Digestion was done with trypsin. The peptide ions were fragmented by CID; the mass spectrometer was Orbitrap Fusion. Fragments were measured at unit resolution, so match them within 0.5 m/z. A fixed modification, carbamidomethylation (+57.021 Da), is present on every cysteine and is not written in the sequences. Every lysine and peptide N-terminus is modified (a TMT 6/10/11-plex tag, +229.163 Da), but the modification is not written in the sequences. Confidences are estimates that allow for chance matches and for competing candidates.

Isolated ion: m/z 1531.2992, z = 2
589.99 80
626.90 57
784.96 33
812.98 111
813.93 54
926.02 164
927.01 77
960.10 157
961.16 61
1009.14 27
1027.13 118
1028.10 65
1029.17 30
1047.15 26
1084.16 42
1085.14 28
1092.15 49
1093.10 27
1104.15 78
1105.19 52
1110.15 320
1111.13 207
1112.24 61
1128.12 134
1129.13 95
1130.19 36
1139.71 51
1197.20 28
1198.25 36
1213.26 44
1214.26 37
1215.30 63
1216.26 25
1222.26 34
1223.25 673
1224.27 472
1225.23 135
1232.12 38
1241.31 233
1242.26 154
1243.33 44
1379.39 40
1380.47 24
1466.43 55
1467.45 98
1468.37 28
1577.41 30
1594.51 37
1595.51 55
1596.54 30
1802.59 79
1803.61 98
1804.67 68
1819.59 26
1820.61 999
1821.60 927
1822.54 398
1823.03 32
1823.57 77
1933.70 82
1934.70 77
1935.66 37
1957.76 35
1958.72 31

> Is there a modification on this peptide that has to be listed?
No.

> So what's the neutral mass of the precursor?
The expression (m/z − 1.00728) × 2 evaluates to 3060.584 Da.

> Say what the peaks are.
- y3, 589.99
- y7, 960.10
- y8, 1047.15
- y9, 1104.15
- y11, 1379.39
- y12, 1466.43
- y13, 1594.51
- y15, 1820.61
- y16, 1933.70
- b3, 626.90
- b4, 812.98
- b5, 926.02
- b6, 1027.13
- b7, 1128.12
- b8, 1241.31
- b10, 1467.45
- b11, 1595.51
- b14, 1957.76
- y10-NH3, 1215.30
- y15-H2O, 1802.59
- y15-NH3, 1803.61
- b6-H2O, 1009.14
- b7-H2O, 1110.15
- b8-H2O, 1223.25
- a4, 784.96
- a8, 1213.26
- b4 iso1, 813.93
- b5 iso1, 927.01
- y7 iso1, 961.16
- b6 iso1, 1028.10
- y9 iso1, 1105.19
- b7-H2O iso1, 1111.13
- b7 iso1, 1129.13
- y10-NH3 iso1, 1216.26
- b8-H2O iso1, 1224.27
- b8 iso1, 1242.26
- y11 iso1, 1380.47
- b10 iso1, 1468.37
- b11 iso1, 1596.54
- y15-NH3 iso1, 1804.67
- y15 iso1, 1821.60
- y16 iso1, 1934.70
- b14 iso1, 1958.72

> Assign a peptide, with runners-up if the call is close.
YSFWLTTIPEQSFQGSPSADTLK, high, 99%